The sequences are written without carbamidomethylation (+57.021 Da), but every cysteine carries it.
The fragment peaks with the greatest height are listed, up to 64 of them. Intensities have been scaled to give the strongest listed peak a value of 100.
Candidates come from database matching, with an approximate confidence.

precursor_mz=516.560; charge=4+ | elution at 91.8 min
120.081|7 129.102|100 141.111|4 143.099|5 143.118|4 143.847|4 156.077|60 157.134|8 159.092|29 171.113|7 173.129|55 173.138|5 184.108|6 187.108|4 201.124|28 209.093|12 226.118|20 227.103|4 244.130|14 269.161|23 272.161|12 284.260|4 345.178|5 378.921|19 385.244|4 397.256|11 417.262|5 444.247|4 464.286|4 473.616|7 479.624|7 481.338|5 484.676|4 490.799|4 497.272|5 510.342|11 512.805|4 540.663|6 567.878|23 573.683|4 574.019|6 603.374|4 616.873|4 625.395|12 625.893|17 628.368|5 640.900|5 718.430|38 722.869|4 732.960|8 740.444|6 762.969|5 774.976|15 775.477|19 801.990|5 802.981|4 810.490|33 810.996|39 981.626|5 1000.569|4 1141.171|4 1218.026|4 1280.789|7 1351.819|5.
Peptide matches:
1. DKTVALWDLRNLKLKLH: 0.99
Mods: none
Calculated monoisotopic mass: 2062.2051 Da
Explained intensity: 67%
Cleavages seen: 11 of 16
Protein's organism: Trichoplusia ni
Termini: one end was not made by the enzyme
Stretches of unproven order: D1-K2, L9-K13
Fragment annotation: internal VA-28 = 143.12; y(1) = 156.08; imm W = 159.09; internal VA = 171.11; internal TV-28 = 173.13; internal TV = 201.12; b(2)-18 = 226.12; b(2)-17 = 227.10; b(2) = 244.13; y(2) = 269.16; internal TVA = 272.16; b(3) = 345.18; y(9)^3 = 378.92; internal TVAL = 385.24; y(3) = 397.26; y(10)^3 = 417.26; b(4) = 444.25; b(5)-18 = 497.27; y(4) = 510.34; y(13)^3 = 540.66; y(9)^2 = 567.88; y(14)^3 = 573.68; y(14)^3 13C = 574.02; y(10)-17^2 = 616.87; y(10)^2 = 625.40; y(10)^2 13C = 625.89; b(6) = 628.37; y(11)^2 = 718.43; y(12)^2 = 774.98; y(12)^2 13C = 775.48; y(13)^2 = 810.49; y(13)^2 13C = 811.00

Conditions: Sample origin: Trichoplusia ni. Sample conditions: strain: High Five cells; material: purified recombinant human UBR4/KCMF1/CALM1 complex with copurified insect proteins; extract: HisTrap affinity and size-exclusion purification. The peptides come from proteins digested with Asp-N. Mass spectrometer Orbitrap Exploris 480, fragmentation HCD.